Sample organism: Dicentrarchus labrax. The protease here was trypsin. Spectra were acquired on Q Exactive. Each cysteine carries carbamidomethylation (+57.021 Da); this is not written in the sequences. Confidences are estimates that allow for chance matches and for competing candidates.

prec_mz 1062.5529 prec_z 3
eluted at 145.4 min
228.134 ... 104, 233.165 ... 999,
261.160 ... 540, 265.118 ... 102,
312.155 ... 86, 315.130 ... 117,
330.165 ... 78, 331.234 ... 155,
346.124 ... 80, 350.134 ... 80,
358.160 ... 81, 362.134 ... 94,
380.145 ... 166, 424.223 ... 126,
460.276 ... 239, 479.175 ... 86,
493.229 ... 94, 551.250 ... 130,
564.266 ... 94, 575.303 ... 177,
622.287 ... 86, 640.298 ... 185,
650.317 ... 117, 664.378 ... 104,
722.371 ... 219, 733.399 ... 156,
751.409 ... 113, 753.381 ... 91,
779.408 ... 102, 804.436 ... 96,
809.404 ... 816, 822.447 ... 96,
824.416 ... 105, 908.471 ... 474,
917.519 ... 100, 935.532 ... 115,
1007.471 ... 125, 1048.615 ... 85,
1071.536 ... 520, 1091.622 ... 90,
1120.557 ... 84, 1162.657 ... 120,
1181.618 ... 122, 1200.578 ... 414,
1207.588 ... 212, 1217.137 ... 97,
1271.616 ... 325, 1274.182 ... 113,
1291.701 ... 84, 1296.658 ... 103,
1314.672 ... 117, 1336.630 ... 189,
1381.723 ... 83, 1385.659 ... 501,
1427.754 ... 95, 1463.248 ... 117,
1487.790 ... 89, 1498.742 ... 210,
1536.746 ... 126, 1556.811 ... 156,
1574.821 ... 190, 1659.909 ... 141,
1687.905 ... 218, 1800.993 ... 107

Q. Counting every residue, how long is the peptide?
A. 28 residues.

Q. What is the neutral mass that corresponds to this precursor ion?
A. 3184.637 Da, where the mass equals 3 times (m/z − 1.00728).

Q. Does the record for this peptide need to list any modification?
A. None to report.

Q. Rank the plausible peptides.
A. FIYTDIAPRPELASIINAEYVSFDELAK
Reliability: almost certain, 99%

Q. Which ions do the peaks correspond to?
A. 331.234 -> y_3 +LAK, 460.276 -> y_4 +E, 575.303 -> y_5 +D, 722.371 -> y_6 +F, 809.404 -> y_7 +S, 908.471 -> y_8 +V, 1071.536 -> y_9 +Y, 1200.578 -> y_10 +E, 1271.616 -> y_11 +A, 1385.659 -> y_12 +N, 1498.742 -> y_13 +I, 1181.618 -> y_21²⁺, 1217.137 -> y_22²⁺ +A, 1381.723 -> y_25²⁺ +TDI, 1463.248 -> y_26²⁺ +Y, 261.160 -> b_2 +FI, 424.223 -> b_3 +Y, 640.298 -> b_5 +TD, 753.381 -> b_6 +I, 824.416 -> b_7 +A, 1487.790 -> b_13, 1574.821 -> b_14 +S, 1687.905 -> b_15 +I, 1800.993 -> b_16 +I, 622.287 -> b_5-H2O, 1556.811 -> b_14-H2O, 779.408 -> b_14-NH3²⁺, 233.165 -> a_2, 1659.909 -> a_15, 228.134 -> internal-IN, 265.118 -> internal-YT, 312.155 -> internal-TDI-H2O, 315.130 -> internal-NAE, 330.165 -> internal-TDI, 350.134 -> internal-SFD, 358.160 -> internal-DEL, 362.134 -> internal-YTD-H2O, 380.145 -> internal-YTD, 479.175 -> internal-SFDE, 493.229 -> internal-IYTD, 664.378 -> internal-PRPELA

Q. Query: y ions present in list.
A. y3, y4, y5, y6, y7, y8, y9, y10, y11, y12, y13, y21, y22, y25 and y26.

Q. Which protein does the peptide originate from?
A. Glyoxylate reductase/hydroxypyruvate reductase (grhprb, A0A8C4IWT2), residues 211 to 238.

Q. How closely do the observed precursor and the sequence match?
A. Calculated m/z 1062.5517 implies an error of +1.1 ppm.